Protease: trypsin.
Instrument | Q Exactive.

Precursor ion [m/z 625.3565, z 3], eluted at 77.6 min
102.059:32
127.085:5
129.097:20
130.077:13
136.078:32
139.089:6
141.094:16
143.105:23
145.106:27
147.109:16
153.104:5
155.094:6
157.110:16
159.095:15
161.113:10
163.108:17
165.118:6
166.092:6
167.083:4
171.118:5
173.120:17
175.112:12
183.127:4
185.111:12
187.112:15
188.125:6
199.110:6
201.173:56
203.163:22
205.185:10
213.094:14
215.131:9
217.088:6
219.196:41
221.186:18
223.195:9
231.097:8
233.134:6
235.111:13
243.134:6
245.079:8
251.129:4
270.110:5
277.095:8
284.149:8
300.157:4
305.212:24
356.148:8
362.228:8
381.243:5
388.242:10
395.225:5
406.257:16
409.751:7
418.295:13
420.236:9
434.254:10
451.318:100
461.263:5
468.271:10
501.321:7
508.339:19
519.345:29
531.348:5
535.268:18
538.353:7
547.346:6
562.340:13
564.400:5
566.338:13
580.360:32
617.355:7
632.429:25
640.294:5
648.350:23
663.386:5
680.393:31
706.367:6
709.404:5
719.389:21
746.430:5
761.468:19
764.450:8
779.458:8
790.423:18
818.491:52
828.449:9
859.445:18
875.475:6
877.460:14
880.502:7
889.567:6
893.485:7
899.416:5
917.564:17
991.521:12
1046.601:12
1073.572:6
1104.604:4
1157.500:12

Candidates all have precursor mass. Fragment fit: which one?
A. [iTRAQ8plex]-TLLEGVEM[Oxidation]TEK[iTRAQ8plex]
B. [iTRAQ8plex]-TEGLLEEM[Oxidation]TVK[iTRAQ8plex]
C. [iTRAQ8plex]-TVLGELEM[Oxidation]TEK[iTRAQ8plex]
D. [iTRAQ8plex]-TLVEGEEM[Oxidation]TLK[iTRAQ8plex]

Which one? A, [iTRAQ8plex]-TLLEGVEM[Oxidation]TEK[iTRAQ8plex]. Count of matched b and y ions: 10 for A, 3 for B, 6 for C and 4 for D.

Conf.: fairly confident, 90%
Ion assignments:
- int(LEG), 300.157
- intact tag, 305.212
- b1, 406.257
- y1, 451.318
- b2, 519.345
- y2, 580.360
- b3, 632.429
- b4, 761.468
- y4-64, 764.450
- b5, 818.491
- y4, 828.449
- a6, 889.567
- y5-64, 893.485
- b6, 917.564
- b7, 1046.601